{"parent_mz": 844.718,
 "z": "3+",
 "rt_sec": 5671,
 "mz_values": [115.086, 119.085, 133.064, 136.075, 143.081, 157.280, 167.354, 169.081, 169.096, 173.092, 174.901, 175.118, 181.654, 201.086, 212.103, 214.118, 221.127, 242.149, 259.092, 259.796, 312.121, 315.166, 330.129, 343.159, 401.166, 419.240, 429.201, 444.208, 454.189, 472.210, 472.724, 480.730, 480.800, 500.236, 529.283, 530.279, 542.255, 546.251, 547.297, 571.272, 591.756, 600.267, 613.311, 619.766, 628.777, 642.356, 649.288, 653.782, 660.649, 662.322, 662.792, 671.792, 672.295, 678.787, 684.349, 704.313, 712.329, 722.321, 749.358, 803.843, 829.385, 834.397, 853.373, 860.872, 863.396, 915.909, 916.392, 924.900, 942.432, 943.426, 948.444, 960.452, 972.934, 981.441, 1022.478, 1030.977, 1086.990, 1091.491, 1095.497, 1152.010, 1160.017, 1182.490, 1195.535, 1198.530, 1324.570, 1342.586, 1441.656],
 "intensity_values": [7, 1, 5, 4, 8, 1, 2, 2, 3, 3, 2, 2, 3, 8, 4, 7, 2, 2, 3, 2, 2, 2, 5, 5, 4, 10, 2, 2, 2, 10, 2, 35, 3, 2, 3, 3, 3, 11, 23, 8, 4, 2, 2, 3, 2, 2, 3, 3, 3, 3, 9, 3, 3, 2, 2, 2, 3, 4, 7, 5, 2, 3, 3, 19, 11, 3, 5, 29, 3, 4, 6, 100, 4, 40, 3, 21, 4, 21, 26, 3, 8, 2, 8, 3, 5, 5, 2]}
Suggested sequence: none found
Precursor neutral mass: 2531.132 Da

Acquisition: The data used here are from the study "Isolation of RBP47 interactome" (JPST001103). Sample: Arabidopsis thaliana. Peptides were produced with trypsin as the protease. Instrument of acquisition: LTQ Orbitrap.